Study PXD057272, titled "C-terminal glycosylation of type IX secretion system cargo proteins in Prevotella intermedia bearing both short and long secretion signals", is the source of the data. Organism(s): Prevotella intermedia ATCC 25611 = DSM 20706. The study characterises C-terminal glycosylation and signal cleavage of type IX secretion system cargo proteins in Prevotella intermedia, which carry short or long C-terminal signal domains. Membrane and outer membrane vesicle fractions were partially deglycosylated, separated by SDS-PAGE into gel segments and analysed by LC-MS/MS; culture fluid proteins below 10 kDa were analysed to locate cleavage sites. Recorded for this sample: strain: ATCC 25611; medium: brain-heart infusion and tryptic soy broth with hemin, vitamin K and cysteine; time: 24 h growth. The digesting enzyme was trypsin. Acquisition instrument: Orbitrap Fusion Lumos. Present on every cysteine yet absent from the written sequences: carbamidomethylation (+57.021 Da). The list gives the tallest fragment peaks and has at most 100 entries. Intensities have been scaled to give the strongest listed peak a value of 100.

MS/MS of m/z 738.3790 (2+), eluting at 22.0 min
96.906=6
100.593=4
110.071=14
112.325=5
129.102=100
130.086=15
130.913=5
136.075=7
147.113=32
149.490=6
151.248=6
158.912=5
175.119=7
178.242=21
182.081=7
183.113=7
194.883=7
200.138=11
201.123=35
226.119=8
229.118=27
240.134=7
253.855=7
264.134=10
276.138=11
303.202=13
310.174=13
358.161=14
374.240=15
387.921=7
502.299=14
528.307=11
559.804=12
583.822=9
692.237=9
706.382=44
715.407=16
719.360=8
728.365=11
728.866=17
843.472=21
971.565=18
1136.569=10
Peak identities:
147.113: y1 +K
303.202: y3 +GV
374.240: y4 +A
502.299: y5 +Q
715.407: y7 +NV
843.472: y8 +Q
971.565: y9 +K
559.804: y10++ +M[+15.9949]
229.118: b2 +DL
358.161: b3 +E
129.102: y1-H2O
130.086: y1-NH3
201.123: a2
706.382: p-CH4SO++
Suggested sequence: DLEM[+15.9949]KQNVQAGVK (99%)
Calculated mass: 1474.7450 Da
Precursor error: -1.0 ppm
Share of listed intensity explained: 59%